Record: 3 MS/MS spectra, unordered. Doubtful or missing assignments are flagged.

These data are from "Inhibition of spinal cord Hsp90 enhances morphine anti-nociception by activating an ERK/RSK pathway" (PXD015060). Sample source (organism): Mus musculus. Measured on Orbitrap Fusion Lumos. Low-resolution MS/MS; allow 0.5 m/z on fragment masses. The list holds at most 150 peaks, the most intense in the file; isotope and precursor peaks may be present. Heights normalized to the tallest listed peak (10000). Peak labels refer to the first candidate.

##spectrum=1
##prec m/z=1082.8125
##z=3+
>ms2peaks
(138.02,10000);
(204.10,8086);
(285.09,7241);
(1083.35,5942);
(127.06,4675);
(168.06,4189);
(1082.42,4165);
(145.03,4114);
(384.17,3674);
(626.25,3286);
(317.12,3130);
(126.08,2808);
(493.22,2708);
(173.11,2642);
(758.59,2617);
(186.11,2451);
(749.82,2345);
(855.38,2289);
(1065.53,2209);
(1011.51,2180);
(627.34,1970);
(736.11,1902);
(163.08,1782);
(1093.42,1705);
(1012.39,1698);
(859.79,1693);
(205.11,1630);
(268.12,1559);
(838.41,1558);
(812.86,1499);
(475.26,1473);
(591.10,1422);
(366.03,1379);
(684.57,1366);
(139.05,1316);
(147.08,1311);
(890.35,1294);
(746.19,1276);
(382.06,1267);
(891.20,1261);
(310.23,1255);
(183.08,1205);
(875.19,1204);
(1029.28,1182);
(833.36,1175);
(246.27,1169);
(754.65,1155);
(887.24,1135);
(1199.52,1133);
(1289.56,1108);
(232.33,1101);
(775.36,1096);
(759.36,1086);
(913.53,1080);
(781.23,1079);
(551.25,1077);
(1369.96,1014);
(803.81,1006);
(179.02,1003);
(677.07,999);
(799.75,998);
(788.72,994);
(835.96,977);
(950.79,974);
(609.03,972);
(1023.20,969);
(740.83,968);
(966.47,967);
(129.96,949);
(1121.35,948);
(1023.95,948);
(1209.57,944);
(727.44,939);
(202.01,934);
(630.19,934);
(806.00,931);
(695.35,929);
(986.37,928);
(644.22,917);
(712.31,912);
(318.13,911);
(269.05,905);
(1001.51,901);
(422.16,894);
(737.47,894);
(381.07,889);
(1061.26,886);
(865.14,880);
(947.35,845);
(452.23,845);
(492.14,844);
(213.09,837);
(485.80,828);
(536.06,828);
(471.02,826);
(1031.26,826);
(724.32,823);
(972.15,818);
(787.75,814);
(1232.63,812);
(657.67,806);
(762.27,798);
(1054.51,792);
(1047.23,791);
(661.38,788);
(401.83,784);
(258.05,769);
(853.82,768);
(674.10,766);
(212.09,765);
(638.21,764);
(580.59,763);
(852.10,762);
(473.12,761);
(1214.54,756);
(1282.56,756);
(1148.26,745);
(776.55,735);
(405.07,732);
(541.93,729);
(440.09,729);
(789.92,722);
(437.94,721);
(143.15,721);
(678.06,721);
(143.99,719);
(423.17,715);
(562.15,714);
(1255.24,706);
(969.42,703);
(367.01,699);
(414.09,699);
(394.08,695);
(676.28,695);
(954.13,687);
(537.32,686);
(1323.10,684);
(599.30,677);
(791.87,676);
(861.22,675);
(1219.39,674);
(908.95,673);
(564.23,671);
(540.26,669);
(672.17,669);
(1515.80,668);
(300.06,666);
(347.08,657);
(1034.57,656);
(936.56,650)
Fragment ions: nothing assigned
Top candidate: not identified
Neutral mass: 3245.416 Da

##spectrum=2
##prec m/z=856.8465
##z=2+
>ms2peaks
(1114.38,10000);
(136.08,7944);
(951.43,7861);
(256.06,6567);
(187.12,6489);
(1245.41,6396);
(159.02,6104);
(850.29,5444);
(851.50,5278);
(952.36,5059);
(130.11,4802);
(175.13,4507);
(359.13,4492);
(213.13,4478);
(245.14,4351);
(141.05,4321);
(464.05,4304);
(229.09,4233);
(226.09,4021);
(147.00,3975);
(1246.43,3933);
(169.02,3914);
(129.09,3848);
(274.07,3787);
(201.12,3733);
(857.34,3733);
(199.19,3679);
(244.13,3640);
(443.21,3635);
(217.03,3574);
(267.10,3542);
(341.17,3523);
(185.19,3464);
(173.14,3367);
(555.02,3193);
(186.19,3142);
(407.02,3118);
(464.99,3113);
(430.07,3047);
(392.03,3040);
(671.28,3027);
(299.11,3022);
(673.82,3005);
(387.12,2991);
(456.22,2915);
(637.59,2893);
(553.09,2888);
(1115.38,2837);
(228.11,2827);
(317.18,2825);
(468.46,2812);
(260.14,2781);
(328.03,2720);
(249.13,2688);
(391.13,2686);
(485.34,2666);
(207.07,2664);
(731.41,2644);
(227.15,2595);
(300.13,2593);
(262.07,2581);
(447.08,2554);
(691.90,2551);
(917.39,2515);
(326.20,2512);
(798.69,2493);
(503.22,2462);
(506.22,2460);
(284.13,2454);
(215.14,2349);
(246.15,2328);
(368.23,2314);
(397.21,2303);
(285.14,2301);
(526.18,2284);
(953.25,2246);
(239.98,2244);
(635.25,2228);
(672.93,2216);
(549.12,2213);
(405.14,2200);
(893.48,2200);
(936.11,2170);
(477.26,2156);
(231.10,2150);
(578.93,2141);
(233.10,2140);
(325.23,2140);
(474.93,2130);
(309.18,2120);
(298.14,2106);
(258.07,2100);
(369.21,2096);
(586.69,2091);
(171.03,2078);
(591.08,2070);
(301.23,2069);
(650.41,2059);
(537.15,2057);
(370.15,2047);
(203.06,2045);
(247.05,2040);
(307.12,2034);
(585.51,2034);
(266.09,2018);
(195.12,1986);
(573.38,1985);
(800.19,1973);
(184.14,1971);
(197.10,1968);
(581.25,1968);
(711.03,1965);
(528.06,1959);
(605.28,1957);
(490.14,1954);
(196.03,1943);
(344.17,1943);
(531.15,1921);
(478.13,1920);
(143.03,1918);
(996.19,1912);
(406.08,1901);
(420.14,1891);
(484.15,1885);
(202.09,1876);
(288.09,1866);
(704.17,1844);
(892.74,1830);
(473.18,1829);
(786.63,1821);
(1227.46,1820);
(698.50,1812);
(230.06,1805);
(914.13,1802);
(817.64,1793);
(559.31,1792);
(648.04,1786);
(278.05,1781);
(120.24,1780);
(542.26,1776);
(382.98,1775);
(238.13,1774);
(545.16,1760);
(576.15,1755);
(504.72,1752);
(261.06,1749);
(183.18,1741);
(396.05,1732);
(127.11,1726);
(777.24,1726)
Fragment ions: nothing assigned
Top candidate: no peptide assigned
Neutral mass: 1711.678 Da

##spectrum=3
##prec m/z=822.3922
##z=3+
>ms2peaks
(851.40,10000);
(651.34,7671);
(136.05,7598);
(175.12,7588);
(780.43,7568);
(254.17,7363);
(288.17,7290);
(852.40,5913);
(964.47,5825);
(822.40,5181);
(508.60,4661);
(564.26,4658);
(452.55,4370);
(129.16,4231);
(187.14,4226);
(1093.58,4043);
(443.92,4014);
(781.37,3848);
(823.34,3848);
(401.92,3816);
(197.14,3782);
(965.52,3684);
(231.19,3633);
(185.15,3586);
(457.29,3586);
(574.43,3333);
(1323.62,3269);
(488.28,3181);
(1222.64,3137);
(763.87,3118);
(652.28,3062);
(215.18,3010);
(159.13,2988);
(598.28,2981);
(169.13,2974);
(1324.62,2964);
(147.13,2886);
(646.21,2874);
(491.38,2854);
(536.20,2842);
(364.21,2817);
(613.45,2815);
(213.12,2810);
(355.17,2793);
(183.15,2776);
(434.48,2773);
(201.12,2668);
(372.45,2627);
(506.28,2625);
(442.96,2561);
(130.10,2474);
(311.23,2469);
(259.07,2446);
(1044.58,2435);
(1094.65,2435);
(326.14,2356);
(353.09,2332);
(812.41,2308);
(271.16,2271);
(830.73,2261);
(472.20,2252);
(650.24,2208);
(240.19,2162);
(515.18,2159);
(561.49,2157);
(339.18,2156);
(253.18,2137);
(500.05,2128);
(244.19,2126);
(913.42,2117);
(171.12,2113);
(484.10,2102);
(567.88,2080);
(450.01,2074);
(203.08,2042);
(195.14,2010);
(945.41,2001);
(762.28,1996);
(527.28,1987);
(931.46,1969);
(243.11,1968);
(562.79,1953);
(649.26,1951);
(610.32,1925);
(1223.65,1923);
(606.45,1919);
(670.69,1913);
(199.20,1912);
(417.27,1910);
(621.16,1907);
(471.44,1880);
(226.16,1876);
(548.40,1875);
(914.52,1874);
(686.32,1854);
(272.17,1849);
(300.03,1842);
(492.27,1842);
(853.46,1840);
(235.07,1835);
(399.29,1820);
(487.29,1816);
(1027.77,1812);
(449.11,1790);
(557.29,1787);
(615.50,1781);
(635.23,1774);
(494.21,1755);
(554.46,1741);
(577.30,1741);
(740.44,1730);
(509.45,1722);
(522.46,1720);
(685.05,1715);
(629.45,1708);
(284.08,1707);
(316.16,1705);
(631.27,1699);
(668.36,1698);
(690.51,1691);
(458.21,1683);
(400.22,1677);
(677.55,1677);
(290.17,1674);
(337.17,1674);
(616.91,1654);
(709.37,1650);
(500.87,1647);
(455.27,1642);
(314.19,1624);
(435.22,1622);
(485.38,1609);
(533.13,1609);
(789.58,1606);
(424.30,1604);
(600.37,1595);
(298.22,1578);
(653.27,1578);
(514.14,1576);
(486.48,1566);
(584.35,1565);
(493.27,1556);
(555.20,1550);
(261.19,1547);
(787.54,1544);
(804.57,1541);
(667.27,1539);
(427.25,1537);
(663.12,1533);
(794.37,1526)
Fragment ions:
mz,ion
129.16,a1
136.05,Imm-Y
175.12,y1
226.16,a2
254.17,b2
271.16,y2-17
288.17,y2
337.17,b3-18
355.17,b3
417.27,y3
488.28,y4
515.18,b8^2
598.28,b5
651.34,y5
652.28,y5 isotope
780.43,y6
781.37,y6 isotope
794.37,b14-98^2
851.40,y7
852.40,y7 isotope
931.46,b8-98
964.47,y8
965.52,y8 isotope
1044.58,b9-98
1093.58,y9
1094.65,y9 isotope
1222.64,y10
1223.65,y10 isotope
1323.62,y11
1324.62,y11 isotope
Top candidate: RPTKDS[Phospho]YTLTEELAEYAEIR
Match confidence: 65%
Alternative assignments: RPTKDSYT[Phospho]LTEELAEYAEIR [25%]
Same sequence; the site is what is uncertain.
Neutral mass: 2464.155 Da